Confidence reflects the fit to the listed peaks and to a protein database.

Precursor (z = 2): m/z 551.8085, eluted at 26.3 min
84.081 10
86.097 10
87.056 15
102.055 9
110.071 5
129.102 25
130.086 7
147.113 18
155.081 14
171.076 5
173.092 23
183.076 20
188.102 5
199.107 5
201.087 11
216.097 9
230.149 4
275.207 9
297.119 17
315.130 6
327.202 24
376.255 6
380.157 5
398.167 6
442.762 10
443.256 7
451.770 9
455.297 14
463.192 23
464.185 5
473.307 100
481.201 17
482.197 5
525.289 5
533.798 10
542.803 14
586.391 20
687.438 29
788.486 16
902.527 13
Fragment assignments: imm(K-NH3) at 84.081; imm(L/I) at 86.097; imm(N) at 87.056; a_1 at 102.055; y_1-H2O at 129.102; y_1-NH3 at 130.086; y_1 at 147.113; a_2 at 173.092; b_2-H2O at 183.076; internal NT-CO at 188.102; internal PT at 199.107; b_2 at 201.087; internal NT at 216.097; internal TK at 230.149; y_2 at 275.207; b_3-H2O at 297.119; b_3 at 315.130; internal PTK at 327.202; y_3 at 376.255; b_4-H2O at 398.167; y_8-H2O++ at 442.762; y_8-NH3++ at 443.256; y_8++ at 451.770; y_4-H2O at 455.297; y_4 at 473.307; precursor-H2O++ at 542.803; y_5 at 586.391; y_6 at 687.438; y_7 at 788.486; y_8 at 902.527
Potential peptides:
* EANTTIPTKK (secure, 99%)
Mass error: -0.5 ppm
Matched intensity: 83%
Bonds covered: 8 of 9
Order taken from the database: E1-A2

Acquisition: The sample originates from Maribacter sp. MAR_2009_72. The sample: strain: MAR_2009_72 (DSM 29384); material: cells; medium: HaHa_100V with 0.3 g/L casamino acids; treatment: galactose; dose: 2 g/L; time: harvest at OD600 0.25. Proteolysis was carried out with trypsin. Instrument: Q Exactive HF, HCD.